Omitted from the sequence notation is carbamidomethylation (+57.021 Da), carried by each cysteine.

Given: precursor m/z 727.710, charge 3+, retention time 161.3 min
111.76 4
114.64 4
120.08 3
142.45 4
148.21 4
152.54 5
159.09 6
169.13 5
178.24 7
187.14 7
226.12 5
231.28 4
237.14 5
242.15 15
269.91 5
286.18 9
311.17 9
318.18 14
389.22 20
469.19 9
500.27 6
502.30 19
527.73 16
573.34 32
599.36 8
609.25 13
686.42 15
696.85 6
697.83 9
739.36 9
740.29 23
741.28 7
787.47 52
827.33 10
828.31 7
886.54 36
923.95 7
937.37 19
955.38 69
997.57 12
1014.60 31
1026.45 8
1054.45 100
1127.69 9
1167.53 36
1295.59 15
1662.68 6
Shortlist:
#1 CLN[Ammonia-loss]THMSQVLQVTLAIAGNK 0.70
Neutral mass: 2180.108 Da
Labelled peaks: [(242.15, "internal LQ"), (286.18, "internal TLA"), (318.18, "y3"), (389.22, "y4"), (469.19, "b8-H2O++"), (502.30, "y5"), (527.73, "b9++"), (573.34, "y6"), (609.25, "b5"), (686.42, "y7"), (697.83, "b12++"), (739.36, "b13-H2O++"), (740.29, "b6"), (787.47, "y8"), (827.33, "b7"), (886.54, "y9"), (937.37, "b8-H2O"), (955.38, "b8"), (997.57, "y10-NH3"), (1014.60, "y10"), (1026.45, "a9"), (1054.45, "b9"), (1127.69, "y11"), (1167.53, "b10"), (1295.59, "b11")]

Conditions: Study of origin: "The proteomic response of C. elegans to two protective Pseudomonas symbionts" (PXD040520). The material is from Caenorhabditis elegans. Sample details: material: whole body; genotype: wild type; treatment: Pseudomonas lurida MYb11; time: 12 h post L4 (young adult); medium: peptone-free medium plates. enzyme=trypsin. Which instrument and fragmentation? Orbitrap Fusion Lumos and HCD.